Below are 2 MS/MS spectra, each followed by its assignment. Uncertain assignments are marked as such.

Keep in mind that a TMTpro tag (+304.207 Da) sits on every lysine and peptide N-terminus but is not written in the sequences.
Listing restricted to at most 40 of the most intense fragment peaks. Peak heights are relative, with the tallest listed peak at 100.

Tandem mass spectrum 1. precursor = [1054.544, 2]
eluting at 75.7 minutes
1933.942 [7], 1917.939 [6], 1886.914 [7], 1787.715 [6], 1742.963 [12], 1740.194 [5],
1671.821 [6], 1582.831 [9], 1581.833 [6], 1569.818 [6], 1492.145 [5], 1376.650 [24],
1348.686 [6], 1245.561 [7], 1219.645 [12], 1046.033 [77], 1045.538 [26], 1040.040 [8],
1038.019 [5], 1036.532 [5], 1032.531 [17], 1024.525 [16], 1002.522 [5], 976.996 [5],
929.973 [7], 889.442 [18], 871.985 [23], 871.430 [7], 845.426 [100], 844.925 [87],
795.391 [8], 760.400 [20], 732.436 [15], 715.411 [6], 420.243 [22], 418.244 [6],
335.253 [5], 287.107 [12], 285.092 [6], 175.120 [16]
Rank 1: DVGRPNFEESGPTSVGR, highly likely, 90%
Modifications: only the fixed ones; Bonds covered: 6 of 16; From protein: GRB10-interacting GYF protein 2 (Gigyf2, Q6Y7W8); Species: Mus musculus
Fragment assignments: 175.120 -> y1 | 418.244 -> y4 | 420.243 -> b1 | 715.411 -> b4-NH3 | 732.436 -> b4 | 760.400 -> y8 | 844.925 -> y16^2+ | 845.426 -> y16^2+ M+1 | 871.430 -> y9-H2O | 889.442 -> y9 | 929.973 -> b15-H2O^2+ | 1045.538 -> p-H2O^2+ | 1046.033 -> p-NH3^2+ | 1219.645 -> b8 | 1348.686 -> b9 | 1376.650 -> y13 | 1671.821 -> y16-NH3

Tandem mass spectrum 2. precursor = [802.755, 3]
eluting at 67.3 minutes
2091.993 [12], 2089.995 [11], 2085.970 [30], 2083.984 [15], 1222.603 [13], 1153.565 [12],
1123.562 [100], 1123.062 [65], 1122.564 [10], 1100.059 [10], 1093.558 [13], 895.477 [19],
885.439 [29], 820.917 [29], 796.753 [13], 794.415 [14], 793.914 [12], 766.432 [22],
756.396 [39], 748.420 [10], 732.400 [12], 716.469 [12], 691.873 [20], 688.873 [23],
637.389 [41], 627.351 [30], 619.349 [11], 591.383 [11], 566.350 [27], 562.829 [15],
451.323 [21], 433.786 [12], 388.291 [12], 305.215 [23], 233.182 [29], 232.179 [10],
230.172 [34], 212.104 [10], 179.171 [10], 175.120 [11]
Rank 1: KEEEEEEEEGEK, more likely than not, 80%; else KEEEEEEEEEGK, less likely, 10%
The fragments do not clearly separate these candidates.
Fragment assignments (top candidate): 305.215 -> whole tag | 433.786 -> b2^2+ | 451.323 -> y1 | 562.829 -> b4^2+ | 627.351 -> b5^2+ | 637.389 -> y3 | 691.873 -> b6^2+ | 748.420 -> y4-H2O | 756.396 -> b7^2+ | 766.432 -> y4 | 796.753 -> p-H2O^3+ | 820.917 -> b8^2+ | 885.439 -> b9^2+ | 895.477 -> y5 | 1153.565 -> y7

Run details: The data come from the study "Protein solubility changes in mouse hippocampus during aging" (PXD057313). Organism of origin: Mus musculus. The proteins underwent trypsin digestion. Instrument: Orbitrap Exploris 480 (fragmentation by HCD).